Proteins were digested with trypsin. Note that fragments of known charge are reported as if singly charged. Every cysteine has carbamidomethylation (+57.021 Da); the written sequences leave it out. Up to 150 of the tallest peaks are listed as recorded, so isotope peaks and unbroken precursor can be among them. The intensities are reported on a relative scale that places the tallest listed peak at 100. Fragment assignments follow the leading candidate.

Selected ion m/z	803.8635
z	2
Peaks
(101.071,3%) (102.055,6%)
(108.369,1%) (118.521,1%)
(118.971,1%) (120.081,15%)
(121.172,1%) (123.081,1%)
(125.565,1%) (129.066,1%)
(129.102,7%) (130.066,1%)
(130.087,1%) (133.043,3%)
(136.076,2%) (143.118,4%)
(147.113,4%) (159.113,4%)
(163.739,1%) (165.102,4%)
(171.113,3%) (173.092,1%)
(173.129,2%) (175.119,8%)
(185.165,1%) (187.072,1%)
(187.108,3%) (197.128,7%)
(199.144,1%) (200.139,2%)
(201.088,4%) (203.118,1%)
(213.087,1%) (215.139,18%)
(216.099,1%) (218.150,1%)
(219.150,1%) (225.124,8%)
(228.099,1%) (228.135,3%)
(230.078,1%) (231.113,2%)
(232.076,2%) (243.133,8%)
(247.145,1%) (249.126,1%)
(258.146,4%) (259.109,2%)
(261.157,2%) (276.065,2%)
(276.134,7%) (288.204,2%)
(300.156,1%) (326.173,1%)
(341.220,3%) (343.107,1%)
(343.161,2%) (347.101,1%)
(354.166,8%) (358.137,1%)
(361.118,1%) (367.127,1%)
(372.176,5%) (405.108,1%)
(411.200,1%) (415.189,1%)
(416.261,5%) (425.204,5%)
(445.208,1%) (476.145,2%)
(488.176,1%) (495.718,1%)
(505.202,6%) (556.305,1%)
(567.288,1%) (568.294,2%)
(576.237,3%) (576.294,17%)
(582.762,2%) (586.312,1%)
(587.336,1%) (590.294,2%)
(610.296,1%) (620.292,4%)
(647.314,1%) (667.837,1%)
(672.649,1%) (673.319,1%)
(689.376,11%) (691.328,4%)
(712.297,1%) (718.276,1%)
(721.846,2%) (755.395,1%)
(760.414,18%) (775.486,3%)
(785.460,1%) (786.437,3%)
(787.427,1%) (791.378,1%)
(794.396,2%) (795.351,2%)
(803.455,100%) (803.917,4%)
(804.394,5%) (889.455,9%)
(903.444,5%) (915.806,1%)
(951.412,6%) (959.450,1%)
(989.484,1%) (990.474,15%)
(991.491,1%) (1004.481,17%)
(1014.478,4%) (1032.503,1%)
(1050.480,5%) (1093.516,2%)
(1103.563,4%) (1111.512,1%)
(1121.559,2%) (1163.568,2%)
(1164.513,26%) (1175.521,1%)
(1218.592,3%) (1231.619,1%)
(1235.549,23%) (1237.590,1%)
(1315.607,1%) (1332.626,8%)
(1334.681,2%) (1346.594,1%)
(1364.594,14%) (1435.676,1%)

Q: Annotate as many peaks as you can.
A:
1164.51 y10
1235.55 y11
760.41 y7
215.14 a2
576.29 y5
1004.48 y9
1364.59 y12
689.38 y6
889.46 y8
225.12 b2-H2O
243.13 b2
175.12 y1
354.17 b3-H2O
102.06 a1
416.26 y4
425.20 b4-H2O
372.18 b3
201.09 EA internal
101.07 GA-CO internal
133.04 Imm-C(cam)
276.07 CD internal
288.20 y2
582.76 y10^2
232.08 AC internal
795.35 prec-NH3^2
476.15 EACD internal
405.11 CDE internal
361.12 EAC internal
1346.59 y12-H2O
173.09 EA-CO internal
718.28 b6
343.11 EAC-H2O internal
347.10 ACD internal
129.07 GA internal

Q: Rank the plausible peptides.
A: EIEACDEAICGAIR (confident, 99%)

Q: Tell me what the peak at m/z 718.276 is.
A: Ion: b6. m/z: 718.276. Corresponds to the first 6 residues (EIEACD), charge 1+.